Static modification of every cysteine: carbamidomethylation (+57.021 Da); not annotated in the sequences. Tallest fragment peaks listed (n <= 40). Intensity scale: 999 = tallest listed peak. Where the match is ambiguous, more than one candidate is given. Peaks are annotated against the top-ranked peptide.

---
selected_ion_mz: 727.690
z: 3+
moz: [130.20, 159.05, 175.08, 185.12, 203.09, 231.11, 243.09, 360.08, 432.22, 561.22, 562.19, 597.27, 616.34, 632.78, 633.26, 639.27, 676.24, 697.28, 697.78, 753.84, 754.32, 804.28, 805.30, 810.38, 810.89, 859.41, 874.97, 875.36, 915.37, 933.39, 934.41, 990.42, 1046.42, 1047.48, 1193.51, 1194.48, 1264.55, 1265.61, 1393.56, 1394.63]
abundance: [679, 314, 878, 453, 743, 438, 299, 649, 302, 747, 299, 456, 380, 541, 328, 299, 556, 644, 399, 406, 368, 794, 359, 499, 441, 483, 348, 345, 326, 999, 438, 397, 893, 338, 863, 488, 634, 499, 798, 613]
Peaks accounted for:
ion	m/z
y1+ +R	175.08
y3+ +QE	432.22
y4+ +E	561.22
y5+ +D	676.24
y6+ +K	804.28
y7+ +E	933.39
y8+ +L	1046.42
y9+ +F	1193.51
y9++	597.27
y10+ +A	1264.55
y10++	632.78
y11+ +E	1393.56
y11++	697.28
y12++ +I	754.32
y13++ +L	810.38
y14++ +E	874.97
y16++ +TE	990.42
b2+ +TT	203.09
y6+ iso1	805.30
y7+ iso1	934.41
y8+ iso1	1047.48
y9+ iso1	1194.48
y10+ iso1	1265.61
y11+ iso1	1394.63
Possible identities:
  TTTEELIEAFLEKDEQER - 99%
PTMs: none
Molecular formula: C93H149N23O37
Explained intensity: 68%
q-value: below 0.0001
Protein: ATPase associated with various cellular activities, AAA_5 (Tery_2229, Q112W6)
Taxon: Trichodesmium erythraeum

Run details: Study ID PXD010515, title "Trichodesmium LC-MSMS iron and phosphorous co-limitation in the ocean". The specimen is from Trichodesmium erythraeum IMS101. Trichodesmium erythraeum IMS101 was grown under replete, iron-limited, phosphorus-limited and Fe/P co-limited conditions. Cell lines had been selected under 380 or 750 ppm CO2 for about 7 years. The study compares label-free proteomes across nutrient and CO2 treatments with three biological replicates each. Recorded for this sample: strain: IMS101. Protease used: trypsin. Instrument of acquisition: Orbitrap Fusion. Low-resolution MS/MS; allow 0.5 m/z on fragment masses.